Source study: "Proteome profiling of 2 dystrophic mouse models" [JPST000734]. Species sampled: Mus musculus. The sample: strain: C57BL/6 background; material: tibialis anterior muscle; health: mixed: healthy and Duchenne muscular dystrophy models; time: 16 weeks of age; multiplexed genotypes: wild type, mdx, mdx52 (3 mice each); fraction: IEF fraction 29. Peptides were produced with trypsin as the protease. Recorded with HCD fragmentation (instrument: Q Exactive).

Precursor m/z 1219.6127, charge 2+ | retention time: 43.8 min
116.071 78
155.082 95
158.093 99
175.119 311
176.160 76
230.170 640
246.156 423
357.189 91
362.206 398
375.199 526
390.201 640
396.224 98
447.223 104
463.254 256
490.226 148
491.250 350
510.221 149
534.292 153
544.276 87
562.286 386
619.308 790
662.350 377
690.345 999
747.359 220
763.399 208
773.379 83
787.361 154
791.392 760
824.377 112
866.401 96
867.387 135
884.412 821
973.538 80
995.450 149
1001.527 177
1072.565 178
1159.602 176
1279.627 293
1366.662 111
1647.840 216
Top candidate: (tmt)-C(cam)TAGATPLASPGLQPPAEDEAR, secure, 99%
Mods: a TMT 6/10/11-plex tag on the N-terminus and carbamidomethylation on C1
Chemical formula: C100[13C]4H169N28[15N]O36S
Matched intensity: 95%
Source protein: Ryanodine receptor 1 (Ryr1, E9PZQ0)
Residues: 1304-1325
Taxon: Mus musculus
Neutral mass: 2437.211 Da
Order not fixed by the main ion series: P7-L8, P11-Q14, P16-E18
Peaks accounted for:
116.071 78 ?
155.082 95 internal-PG
158.093 99 y1-NH3
175.119 311 y1
176.160 76 ?
230.170 640 whole tag
246.156 423 y2
357.189 91 y3-H2O
362.206 398 a1
375.199 526 y3
390.201 640 b1
396.224 98 internal-PGLQ
447.223 104 ?
463.254 256 a2
490.226 148 y4
491.250 350 b2
510.221 149 internal-PPAED
534.292 153 a3
544.276 87 b3-H2O
562.286 386 b3
619.308 790 b4
662.350 377 a5
690.345 999 b5
747.359 220 ?
763.399 208 a6
773.379 83 b6-H2O
787.361 154 y7
791.392 760 b6
824.377 112 ?
866.401 96 y8-H2O
867.387 135 y8-NH3
884.412 821 y8
973.538 80 a8
995.450 149 y9-NH3
1001.527 177 b8
1072.565 178 b9
1159.602 176 b10
1279.627 293 y12
1366.662 111 y13
1647.840 216 y16